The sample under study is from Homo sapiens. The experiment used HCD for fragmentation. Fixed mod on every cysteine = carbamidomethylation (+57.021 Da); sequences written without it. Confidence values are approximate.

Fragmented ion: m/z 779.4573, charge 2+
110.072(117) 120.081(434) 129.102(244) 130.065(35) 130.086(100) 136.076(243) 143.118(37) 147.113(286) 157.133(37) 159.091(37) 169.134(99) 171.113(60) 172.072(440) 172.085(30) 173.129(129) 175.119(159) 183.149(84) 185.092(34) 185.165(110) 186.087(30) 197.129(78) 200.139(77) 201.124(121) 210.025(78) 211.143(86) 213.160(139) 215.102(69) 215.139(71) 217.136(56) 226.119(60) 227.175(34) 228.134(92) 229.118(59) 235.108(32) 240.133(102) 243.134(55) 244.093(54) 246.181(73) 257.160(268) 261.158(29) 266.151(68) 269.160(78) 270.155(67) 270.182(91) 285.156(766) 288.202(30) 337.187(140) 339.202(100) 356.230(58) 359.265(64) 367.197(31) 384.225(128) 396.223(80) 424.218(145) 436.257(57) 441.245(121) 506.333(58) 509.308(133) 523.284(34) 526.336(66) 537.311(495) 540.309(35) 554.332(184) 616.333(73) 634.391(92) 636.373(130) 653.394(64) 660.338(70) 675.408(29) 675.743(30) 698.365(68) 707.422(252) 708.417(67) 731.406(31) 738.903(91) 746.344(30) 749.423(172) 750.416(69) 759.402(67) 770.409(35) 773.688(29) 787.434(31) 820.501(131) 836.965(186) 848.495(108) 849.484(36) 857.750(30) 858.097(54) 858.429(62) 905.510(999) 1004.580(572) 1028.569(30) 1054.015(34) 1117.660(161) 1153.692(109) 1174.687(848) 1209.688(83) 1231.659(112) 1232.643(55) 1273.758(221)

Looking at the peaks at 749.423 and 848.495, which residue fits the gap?
Subtraction gives 99.072, which matches the residue mass of valine (V) (99.068).

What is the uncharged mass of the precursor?
Multiplying (m/z − 1.00728) by 2 gives a neutral mass of 1556.900 Da.

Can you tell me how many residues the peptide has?
15 residues long.

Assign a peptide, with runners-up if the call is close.
#1 GNIVGLVGVDQFLVK | confident, 99%

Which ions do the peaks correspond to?
905.510: y8; 1174.687: y11; 285.156: b3; 1004.580: y9; 172.072: b2; 120.081: imm F; 147.113: y1; 257.160: a3; 129.102: y1-H2O; 1273.758: y12; 554.332: b6; 749.423: y6; 1117.660: y10; 424.218: b5-NH3; 213.160: int. IV; 636.373: b7-NH3; 384.225: b4; 441.245: b5; 185.165: int. IV-CO; 848.495: y7; 130.086: y1-NH3; 228.134: int. NI; 634.391: y5; 270.182: int. IVG; 200.139: int. NI-CO; 246.181: y2; 215.102: int. VD; 526.336: a6; 359.265: y3; 653.394: b7; 171.113: int. GL; 356.230: a4; 506.333: y4; 244.093: int. DQ; 143.118: int. GL-CO; 731.406: y6-H2O; 367.197: b4-NH3; 261.158: int. FL

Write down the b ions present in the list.
b2, b3, b4, b5, b6 and b7.

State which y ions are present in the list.
y1, y2, y3, y4, y5, y6, y7, y8, y9, y10, y11 and y12.

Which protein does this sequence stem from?
Elongation factor 2 (EEF2, P13639), residues 467 to 481.

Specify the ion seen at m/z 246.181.
m/z 246.181, ion y2, the last 2 residues (VK), charge 1+.